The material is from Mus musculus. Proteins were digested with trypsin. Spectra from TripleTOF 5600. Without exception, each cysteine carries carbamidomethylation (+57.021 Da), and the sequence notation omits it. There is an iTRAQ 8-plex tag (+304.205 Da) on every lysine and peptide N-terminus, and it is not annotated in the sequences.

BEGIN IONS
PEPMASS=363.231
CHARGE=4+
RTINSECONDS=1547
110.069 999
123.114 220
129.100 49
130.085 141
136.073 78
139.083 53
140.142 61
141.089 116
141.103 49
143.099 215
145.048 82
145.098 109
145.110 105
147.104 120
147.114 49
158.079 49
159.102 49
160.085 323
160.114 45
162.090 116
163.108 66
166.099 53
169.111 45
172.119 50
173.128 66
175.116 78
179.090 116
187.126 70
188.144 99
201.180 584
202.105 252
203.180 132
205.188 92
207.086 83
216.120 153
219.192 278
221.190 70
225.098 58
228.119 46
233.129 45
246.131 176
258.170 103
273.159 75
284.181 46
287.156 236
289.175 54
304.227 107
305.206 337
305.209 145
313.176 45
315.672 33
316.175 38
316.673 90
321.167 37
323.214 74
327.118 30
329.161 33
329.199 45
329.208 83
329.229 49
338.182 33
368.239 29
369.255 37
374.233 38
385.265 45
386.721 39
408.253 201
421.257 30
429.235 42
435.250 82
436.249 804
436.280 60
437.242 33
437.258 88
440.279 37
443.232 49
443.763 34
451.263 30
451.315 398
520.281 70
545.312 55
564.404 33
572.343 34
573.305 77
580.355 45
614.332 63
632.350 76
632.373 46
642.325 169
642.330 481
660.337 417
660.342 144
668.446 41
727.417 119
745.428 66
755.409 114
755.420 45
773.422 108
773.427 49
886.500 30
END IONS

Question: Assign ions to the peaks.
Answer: y(1) +K 451.315, y(2) +I 564.404, b(1) +M 436.249, b(2) +H 573.305, b(2)(2+) 287.156, b(3) +S 660.342, b(4) +L 773.427, b(5) +L 886.500, b(5)(2+) 443.763, b(3)-H2O 642.330, b(4)-H2O 755.420, a(1) 408.253, a(2) 545.312, a(3) 632.350, a(4) 745.428, int HSL 338.182, int HSLL 451.263, H immonium 110.069, tag ion 305.209

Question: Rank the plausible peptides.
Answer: MHSLLIK (prob. 99%)

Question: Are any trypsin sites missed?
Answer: No site was missed.

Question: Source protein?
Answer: Coatomer subunit alpha (Copa, Q8CIE6), residues 432 to 438.

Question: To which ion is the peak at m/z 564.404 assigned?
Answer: Assignment for m/z 564.404: y(2), i.e. the last 2 residues (IK), charge 1+.